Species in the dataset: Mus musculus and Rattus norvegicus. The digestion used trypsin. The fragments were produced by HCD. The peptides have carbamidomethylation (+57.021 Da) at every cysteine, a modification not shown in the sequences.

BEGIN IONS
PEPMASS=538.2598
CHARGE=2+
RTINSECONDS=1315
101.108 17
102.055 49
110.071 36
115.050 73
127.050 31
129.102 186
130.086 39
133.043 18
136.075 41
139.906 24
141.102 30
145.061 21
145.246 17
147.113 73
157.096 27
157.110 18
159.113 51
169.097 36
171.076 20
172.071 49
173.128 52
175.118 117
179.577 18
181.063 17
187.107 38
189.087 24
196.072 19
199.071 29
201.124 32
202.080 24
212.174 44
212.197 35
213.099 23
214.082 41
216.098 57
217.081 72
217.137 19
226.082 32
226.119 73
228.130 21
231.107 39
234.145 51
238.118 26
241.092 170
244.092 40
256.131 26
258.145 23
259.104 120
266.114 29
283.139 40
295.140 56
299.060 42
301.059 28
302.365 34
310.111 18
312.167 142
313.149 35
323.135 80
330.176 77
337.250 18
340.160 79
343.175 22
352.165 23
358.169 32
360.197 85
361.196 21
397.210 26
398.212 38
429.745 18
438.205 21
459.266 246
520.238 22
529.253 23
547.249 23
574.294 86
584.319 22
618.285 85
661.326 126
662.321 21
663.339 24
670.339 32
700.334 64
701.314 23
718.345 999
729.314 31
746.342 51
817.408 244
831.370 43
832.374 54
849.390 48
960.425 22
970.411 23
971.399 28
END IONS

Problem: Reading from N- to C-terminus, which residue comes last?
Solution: Arginine (R)

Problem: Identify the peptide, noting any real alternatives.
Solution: GGGSVGSDVGQR - very strong, 99%

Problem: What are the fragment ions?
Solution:
b2: 115.050
internal-GS-H2O: 127.050
internal-VG-CO: 129.102
internal-GS: 145.061
internal-VG: 157.096
y1-H2O: 157.110
internal-SV-CO: 159.113
internal-SV-H2O: 169.097
b3: 172.071
y1: 175.118
internal-SV: 187.107
internal-GGS: 202.080
a4: 231.107
b4-H2O: 241.092
b4: 259.104
a5: 330.176
b5-H2O: 340.160
y3-NH3: 343.175
b5: 358.169
y3: 360.197
y3 iso1: 361.196
y4: 459.266
prec-H2O++: 529.253
y5: 574.294
y6: 661.326
y6 iso1: 662.321
y7-H2O: 700.334
y7-NH3: 701.314
y7: 718.345
y8: 817.408

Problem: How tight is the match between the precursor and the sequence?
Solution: m/z (calc) = 538.2600; error = -0.3 ppm.

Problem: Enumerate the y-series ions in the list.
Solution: y1, y3, y4, y5, y6, y7 and y8.